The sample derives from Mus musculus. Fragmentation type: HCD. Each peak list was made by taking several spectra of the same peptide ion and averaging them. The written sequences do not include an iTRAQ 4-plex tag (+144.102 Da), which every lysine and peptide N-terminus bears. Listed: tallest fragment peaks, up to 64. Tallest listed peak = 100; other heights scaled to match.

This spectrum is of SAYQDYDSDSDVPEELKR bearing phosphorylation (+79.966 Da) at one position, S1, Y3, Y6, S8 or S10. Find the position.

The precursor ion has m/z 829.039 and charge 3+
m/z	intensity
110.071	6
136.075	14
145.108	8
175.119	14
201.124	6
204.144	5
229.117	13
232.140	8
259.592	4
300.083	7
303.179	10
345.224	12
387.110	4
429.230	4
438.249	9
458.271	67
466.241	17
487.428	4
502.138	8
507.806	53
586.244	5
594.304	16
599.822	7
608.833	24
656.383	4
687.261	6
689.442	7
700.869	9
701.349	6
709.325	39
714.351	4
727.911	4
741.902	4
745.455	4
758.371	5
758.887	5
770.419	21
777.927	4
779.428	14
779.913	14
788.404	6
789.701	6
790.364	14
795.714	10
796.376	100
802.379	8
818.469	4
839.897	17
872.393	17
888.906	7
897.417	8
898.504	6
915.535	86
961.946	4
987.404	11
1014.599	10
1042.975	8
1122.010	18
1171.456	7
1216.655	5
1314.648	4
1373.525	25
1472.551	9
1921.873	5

Take b6 at 872.393 and b7 at 987.404: this evidence fits S8 and not Y6. There is a fit between y9^2 at 608.833 and y9 at 1216.655 and S8, and none between y9^2 at 608.833 and y9 at 1216.655 and S10. ion(s): b3 at 466.241, b5 at 709.325 and b6 at 872.393 | fits: S8 | does not fit: Y3. S8 bears the modification, and the peptide is SAYQDYDS[+79.9663]DSDVPEELKR.

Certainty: 0.98
Fragment annotation:
796.376: prec-H3PO4^3
915.535: y6
458.271: y6^2
507.806: y7^2
709.325: b5
1373.525: b11-H3PO4
608.833: y9^2
872.393: b6
839.897: y13-H3PO4^2
466.241: b3
594.304: b4
175.119: y1
136.075: Imm-Y
345.224: y4^2
987.404: b7
1014.599: y7
303.179: b2
438.249: a3
700.869: y11-H3PO4^2
897.417: y14-H3PO4^2
145.108: intact tag
1042.975: y16-H3PO4^2
232.140: b1
689.442: y4
1171.456: b9-H3PO4
888.906: y13^2
599.822: y9-H2O^2
898.504: y6-NH3
758.371: y12-H3PO4^2
1921.873: y15-H3PO4
204.144: a1
1216.655: y9
1314.648: y10-NH3
818.469: y5